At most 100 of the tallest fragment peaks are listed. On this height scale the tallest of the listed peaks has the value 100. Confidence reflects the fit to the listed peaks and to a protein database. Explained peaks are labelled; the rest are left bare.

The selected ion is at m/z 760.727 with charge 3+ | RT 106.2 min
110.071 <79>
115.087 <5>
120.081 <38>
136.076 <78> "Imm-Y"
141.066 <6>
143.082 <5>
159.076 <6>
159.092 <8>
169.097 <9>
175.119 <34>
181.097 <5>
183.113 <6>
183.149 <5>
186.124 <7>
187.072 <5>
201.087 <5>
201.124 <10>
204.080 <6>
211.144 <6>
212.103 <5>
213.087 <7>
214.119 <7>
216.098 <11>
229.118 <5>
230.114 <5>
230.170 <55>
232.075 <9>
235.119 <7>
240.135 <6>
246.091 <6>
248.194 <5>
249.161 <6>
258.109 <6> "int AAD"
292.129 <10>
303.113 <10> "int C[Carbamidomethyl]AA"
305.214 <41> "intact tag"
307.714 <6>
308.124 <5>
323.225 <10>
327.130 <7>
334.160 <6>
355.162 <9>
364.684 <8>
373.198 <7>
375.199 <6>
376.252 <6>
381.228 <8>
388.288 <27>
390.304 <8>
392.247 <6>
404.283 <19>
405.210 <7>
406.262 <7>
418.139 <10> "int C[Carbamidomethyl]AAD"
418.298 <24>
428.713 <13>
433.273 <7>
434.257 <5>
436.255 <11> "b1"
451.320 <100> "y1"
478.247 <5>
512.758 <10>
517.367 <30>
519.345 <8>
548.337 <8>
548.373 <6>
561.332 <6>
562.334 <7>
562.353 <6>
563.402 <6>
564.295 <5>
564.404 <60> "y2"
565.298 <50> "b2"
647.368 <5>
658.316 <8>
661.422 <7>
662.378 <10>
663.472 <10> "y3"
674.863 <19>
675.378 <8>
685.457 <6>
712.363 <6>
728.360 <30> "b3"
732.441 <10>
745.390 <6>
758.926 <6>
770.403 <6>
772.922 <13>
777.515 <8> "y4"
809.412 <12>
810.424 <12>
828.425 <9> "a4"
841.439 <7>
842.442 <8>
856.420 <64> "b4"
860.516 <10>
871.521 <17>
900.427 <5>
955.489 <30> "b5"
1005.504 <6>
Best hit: [TMTpro]-MEYQVC[Carbamidomethyl]AADMNVLK[TMTpro] (99%)
Theoretical neutral mass: 2279.1609 Da
Bond coverage: 9 of 13
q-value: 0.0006
Protein's organism: Homo sapiens
Neutral mass: 2279.159 Da

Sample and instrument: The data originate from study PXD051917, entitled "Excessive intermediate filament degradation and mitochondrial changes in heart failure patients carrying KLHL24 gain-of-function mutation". The sample analysed here came from Homo sapiens. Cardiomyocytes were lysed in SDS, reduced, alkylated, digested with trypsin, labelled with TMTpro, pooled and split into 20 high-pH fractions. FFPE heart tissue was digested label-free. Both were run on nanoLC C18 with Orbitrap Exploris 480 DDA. The protein sample was treated with trypsin for digestion. The instrument was Orbitrap Exploris 480, and the fragmentation method was HCD.